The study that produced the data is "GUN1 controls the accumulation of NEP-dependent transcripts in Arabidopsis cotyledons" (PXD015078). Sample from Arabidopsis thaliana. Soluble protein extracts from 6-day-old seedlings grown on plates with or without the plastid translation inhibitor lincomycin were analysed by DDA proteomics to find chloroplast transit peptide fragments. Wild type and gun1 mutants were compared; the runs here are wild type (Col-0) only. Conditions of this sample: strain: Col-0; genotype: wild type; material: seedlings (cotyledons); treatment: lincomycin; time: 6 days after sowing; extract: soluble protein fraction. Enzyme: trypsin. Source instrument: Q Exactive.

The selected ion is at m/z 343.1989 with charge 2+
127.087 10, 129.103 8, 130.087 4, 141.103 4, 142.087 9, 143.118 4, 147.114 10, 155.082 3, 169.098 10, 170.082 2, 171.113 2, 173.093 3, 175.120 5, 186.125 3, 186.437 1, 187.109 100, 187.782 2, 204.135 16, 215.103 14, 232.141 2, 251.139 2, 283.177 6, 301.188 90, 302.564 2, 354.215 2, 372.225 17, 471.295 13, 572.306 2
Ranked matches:
* DVVAPGK, 0.99
PTMs: none | Elemental formula: C30H52N8O10 | Precursor mass error: +3.8 ppm | Intensity explained: 91% | Backbone bonds with an ion: 5 of 6 | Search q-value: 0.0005 | Neutral mass: 684.383 Da | Residues the ladder does not order: D1-V2
Peak annotations: 127.09 is int PG-CO; 129.10 is y_1-H2O; 130.09 is y_1-NH3; 141.10 is int AP-CO; 143.12 is int VA-CO; 147.11 is y_1; 155.08 is int PG; 169.10 is int AP; 171.11 is int VA; 186.13 is y_2-H2O; 187.11 is a_2; 204.14 is y_2; 215.10 is b_2; 283.18 is y_3-H2O; 301.19 is y_3; 354.22 is y_4-H2O; 372.23 is y_4; 471.30 is y_5